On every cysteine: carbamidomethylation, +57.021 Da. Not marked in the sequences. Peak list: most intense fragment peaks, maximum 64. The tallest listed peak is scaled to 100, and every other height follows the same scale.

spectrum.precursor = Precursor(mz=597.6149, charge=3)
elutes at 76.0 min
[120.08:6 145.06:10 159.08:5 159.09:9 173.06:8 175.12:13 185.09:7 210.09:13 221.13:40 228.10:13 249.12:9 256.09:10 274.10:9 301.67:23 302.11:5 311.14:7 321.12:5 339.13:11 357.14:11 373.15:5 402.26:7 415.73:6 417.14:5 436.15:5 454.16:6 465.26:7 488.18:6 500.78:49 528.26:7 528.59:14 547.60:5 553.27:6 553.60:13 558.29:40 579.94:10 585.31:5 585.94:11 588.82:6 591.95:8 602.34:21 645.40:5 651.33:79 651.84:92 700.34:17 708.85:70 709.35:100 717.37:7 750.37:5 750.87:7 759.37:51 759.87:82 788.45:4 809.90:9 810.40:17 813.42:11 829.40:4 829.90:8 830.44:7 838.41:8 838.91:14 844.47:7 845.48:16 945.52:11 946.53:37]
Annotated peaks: 175.12 (y1 +R), 402.26 (y3 +AR), 602.34 (y5 +AE), 301.67 (y5 2+), 717.37 (y6 +D), 415.73 (y7 2+ +I), 465.26 (y8 2+ +V), 500.78 (y9 2+ +A), 558.29 (y10 2+ +D), 651.33 (y11 2+ +W), 708.85 (y12 2+ +D), 759.37 (y13 2+ +T), 809.90 (y14 2+ +T), 838.41 (y15 2+ +G), 173.06 (b2 +N[Deamidated]G), 274.10 (b3 +T), 585.31 (y5-NH3), 700.34 (y6-NH3), 813.42 (y7-NH3), 750.37 (y13-H2O 2+), 829.40 (y15-H2O 2+), 256.09 (b3-H2O), 357.14 (b4-H2O), 145.06 (a2), 159.08 (int GT), 302.11 (int DW), 373.15 (int WDA), 417.14 (int DWD), 488.18 (int DWDA), 159.09 (Imm-W), 651.84 (y11 2+ iso1), 709.35 (y12 2+ iso1), 750.87 (y13-H2O 2+ iso1), 759.87 (y13 2+ iso1), 810.40 (y14 2+ iso1), 829.90 (y15-H2O 2+ iso1), 838.91 (y15 2+ iso1)
Putative peptide: N[Deamidated]GTTDWDAVIDAEARR
Confidence: 0.98
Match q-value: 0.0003; Source protein: Uncharacterized protein (KIW84_042323, A0A9D4XFB2)

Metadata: Sample origin: Lathyrus oleraceus. Experimental condition: material: chloroplast membrane fraction; extract: sucrose gradient membrane fraction, in-gel tryptic digest. The digesting enzyme was trypsin. The measurements were made on Orbitrap Eclipse.